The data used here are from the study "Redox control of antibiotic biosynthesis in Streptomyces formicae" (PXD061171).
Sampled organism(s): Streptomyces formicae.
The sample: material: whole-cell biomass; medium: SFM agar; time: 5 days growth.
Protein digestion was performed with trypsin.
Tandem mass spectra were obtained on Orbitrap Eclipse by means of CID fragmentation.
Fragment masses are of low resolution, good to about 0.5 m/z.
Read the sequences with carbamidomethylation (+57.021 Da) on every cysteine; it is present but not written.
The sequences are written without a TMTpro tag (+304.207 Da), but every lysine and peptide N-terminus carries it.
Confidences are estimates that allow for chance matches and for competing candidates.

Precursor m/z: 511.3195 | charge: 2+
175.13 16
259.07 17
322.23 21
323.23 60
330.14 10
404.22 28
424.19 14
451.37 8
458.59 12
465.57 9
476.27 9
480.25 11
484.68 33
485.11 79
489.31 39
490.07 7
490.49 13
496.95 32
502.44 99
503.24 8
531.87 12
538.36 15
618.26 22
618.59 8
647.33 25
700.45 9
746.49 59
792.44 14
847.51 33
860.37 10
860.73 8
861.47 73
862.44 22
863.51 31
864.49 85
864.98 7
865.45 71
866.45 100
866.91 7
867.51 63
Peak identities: 175.13 y1 +R | 618.26 y6 | 404.22 b1 +V | 647.33 b4 +ATA | 746.49 b5 +V | 847.51 b6 +T | 259.07 y2-NH3 | 502.44 precursor-H2O 2+
Top candidate: VATAVTR
Match confidence: 95%
Competing matches: none found
Mods: only the fixed ones; Formula: C38[13C]7H81N11[15N]2O13; Calculated mass: 1020.6252 Da; Bonds covered: 4 of 6; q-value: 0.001; Order not shown by the fragments: A2-A4